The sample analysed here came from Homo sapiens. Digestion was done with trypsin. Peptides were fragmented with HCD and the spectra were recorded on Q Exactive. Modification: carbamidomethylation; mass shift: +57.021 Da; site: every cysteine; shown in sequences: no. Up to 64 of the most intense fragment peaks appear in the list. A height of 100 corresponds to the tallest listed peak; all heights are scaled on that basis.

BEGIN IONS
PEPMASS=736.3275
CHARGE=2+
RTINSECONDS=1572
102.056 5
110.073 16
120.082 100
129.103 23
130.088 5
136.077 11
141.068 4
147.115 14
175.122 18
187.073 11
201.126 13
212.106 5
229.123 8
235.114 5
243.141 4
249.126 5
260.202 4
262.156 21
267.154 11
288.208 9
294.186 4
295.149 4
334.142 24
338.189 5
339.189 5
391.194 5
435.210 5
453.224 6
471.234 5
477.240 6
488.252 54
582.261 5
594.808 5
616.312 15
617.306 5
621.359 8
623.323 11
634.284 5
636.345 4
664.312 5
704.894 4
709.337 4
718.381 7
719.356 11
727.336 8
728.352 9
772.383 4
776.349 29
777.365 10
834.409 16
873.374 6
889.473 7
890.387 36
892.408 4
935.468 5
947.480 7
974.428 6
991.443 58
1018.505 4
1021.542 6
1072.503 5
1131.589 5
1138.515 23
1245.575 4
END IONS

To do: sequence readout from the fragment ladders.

Precursor m/z = 736.3275, charge = 2+, neutral mass = 1470.640 Da.

We read the y series from the C-terminus, starting from water plus a proton (19.018):
y1 175.122: +156.104 = R
y2 262.156: +87.034 = S
y3 391.194: +129.038 = E
y4 488.252: +97.058 = P
y5 616.312: +128.060 = Q
y6 776.349: +160.037 = C(+57.02)
y7 890.387: +114.038 = N
y8 991.443: +101.056 = T
y9 1138.515: +147.072 = F
Beyond the last y ion, up to the whole peptide (MH+): 333.13 = possibly F + W, or M(+15.99) + W (order not shown)

b-ion series, N-terminus onward, starting at 1.007 (a proton):
b(n) 187.073: +186.066 = possibly W, or A + D, or E + G (order not shown)
b(n) 334.142: +147.069 = F
b(n) 582.261: +248.119 = possibly F + T (order not shown)

That gives [186.066 Da]FFTNCQPESR; these steps do not settle the rest.

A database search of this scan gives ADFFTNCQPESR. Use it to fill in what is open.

AD weighs 186.064, for the gap of 186.066.
Whole peptide: calculated 1470.620 Da, measured 1470.640.

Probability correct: 0.99
Fragment matches: 175.12: y1, 262.16: y2, 391.19: y3, 488.25: y4, 616.31: y5, 776.35: y6, 890.39: y7, 991.44: y8, 1138.52: y9, 187.07: b2, 334.14: b3, 582.26: b5, 471.23: y4-NH3, 873.37: y7-NH3, 974.43: y8-NH3, 634.28: y10-H2O 2+, 249.13: int. FT, 267.15: int. FF-CO, 295.15: int. FF, 102.06: immonium E, 120.08: immonium F